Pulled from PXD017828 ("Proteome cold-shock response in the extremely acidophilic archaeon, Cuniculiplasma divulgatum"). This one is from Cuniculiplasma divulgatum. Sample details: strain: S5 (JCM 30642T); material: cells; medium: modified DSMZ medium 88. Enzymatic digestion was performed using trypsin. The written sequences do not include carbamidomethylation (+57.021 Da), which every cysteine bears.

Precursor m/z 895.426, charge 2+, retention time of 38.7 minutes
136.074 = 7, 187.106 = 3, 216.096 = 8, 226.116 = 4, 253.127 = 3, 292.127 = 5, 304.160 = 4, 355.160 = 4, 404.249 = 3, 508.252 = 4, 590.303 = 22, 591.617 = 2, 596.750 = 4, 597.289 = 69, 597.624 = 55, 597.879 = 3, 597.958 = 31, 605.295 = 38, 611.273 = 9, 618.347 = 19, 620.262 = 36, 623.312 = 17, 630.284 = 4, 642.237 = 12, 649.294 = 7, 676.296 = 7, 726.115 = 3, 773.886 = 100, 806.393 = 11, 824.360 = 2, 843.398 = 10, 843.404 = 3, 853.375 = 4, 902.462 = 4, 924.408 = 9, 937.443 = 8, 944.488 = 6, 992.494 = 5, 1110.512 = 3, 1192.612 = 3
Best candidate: NEPQESISVSEADKEK
Est. probability: 90%
Chemical formula: C73H120N20O32 | Share of listed intensity explained: 24% | Cleavages seen: 5 of 15 | Precursor neutral mass: 1788.837 Da | Order not fixed by the main ion series: N1-E2, P3-E5, S6-I7, S8-V9, S10-D13, K14-K16
Fragment assignments:
| m/z | ion |
|---|---|
| 216.096 | a2 |
| 355.160 | int. EPQ |
| 404.249 | y3 |
| 773.886 | y14^2+ |
| 806.393 | y7 |
| 992.494 | y9 |
| 1192.612 | y11 |